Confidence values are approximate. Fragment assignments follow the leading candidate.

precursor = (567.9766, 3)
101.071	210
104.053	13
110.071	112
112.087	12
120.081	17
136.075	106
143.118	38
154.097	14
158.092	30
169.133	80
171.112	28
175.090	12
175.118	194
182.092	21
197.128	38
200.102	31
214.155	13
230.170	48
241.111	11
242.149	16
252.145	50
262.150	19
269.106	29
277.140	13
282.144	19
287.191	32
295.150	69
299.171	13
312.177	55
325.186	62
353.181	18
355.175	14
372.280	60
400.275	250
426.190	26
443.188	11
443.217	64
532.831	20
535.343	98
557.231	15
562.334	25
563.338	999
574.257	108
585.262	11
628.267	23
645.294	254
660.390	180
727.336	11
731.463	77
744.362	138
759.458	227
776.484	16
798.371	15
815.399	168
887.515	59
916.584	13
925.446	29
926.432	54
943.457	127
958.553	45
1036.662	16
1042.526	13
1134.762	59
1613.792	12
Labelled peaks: {"175.12": "y1+ +R", "312.18": "y2+ +H", "443.22": "y3+ +M", "574.26": "y4+ +M", "645.29": "y5+ +A", "744.36": "y6+ +V", "815.40": "y7+ +A", "943.46": "y8+ +Q", "1042.53": "y9+ +V", "287.19": "b1+ +[+229.1629]-G", "400.28": "b2+ +L", "563.34": "b3+ +Y", "660.39": "b4+ +P", "759.46": "b5+ +V", "887.52": "b6+ +Q", "958.55": "b7+ +A", "158.09": "y1-NH3+", "295.15": "y2-NH3+", "426.19": "y3-NH3+", "557.23": "y4-NH3+", "628.27": "y5-NH3+", "727.34": "y6-NH3+", "798.37": "y7-NH3+", "926.43": "y8-NH3+", "372.28": "a2+", "535.34": "a3+", "731.46": "a5+", "143.12": "AV-CO internal", "169.13": "PV-CO internal", "171.11": "AV internal", "197.13": "PV internal", "200.10": "QA internal", "241.11": "MH-CO internal", "242.15": "AVA internal", "269.11": "MH internal", "299.17": "VQA internal", "325.19": "PVQ internal", "101.07": "imm. Q", "104.05": "imm. M", "110.07": "imm. H", "112.09": "imm. R-NH3", "136.08": "imm. Y", "230.17": "intact tag"}
Rank 1: [+229.1629]-GLYPVQAVAMMHR
P(correct): 99%
Alternatives: nothing close
Mods: a TMT 6/10/11-plex tag on the N-terminus
Elemental formula: C73[13C]4H125N20[15N]O18S2
Theoretical neutral mass: 1700.9057 Da
Species: Nematostella vectensis
Precursor neutral mass: 1700.908 Da
Order taken from the database: none

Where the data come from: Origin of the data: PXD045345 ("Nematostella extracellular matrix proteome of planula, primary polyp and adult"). Organism of origin: Nematostella vectensis. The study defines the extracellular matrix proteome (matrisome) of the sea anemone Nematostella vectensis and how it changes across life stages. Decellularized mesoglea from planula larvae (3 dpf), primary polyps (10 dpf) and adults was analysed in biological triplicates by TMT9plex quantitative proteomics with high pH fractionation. Sample details: material: decellularized mesoglea (extracellular matrix). Enzymatic digestion was performed using trypsin. Instrument = Q Exactive.